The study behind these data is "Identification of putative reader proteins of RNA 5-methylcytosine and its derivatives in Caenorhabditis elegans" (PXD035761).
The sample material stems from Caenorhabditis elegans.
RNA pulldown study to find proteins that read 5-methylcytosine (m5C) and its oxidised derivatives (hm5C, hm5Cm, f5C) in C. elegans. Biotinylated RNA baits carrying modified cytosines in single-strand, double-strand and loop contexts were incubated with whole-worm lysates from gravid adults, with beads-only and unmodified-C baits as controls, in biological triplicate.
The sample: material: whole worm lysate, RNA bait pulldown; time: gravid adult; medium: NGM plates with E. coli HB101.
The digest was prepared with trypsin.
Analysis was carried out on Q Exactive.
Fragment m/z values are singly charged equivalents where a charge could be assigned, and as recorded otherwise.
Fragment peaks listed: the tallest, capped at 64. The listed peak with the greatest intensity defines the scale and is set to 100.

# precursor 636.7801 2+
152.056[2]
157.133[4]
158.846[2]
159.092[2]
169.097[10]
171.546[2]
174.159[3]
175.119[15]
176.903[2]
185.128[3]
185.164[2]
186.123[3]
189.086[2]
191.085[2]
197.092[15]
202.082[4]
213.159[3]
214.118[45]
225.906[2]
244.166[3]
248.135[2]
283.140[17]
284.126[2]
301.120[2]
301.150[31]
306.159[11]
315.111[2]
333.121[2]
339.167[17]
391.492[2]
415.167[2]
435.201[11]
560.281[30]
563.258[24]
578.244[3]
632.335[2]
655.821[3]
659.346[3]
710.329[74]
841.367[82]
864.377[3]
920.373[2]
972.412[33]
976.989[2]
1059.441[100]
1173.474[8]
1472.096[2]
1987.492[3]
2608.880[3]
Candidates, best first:
1. VNSMMFQEMR - 99%
PTMs: none
Molecular formula: C52H85N15O16S3
Monoisotopic mass: 1271.5461 Da
Intensity explained: 80%
Cleavages seen: 9 of 9
From protein: Poly(U)-binding-splicing factor rnp-6 (rnp-6, Q9N3S4)
Precursor neutral mass: 1271.546 Da
Stretches of unproven order: none
Peak assignments: 1059.441 y8, 841.367 y6, 710.329 y5, 214.118 b2, 972.412 y7, 301.150 b3, 563.258 y4, 283.140 b3-H2O, 175.119 y1, 197.092 b2-NH3, 306.159 y2, 435.201 y3, 1173.474 y9, 202.082 int. NS, 186.123 a2, 578.244 y9-H2O++, 415.167 b4-NH3, 284.126 b3-NH3, 315.111 int. NSM-H2O, 333.121 int. NSM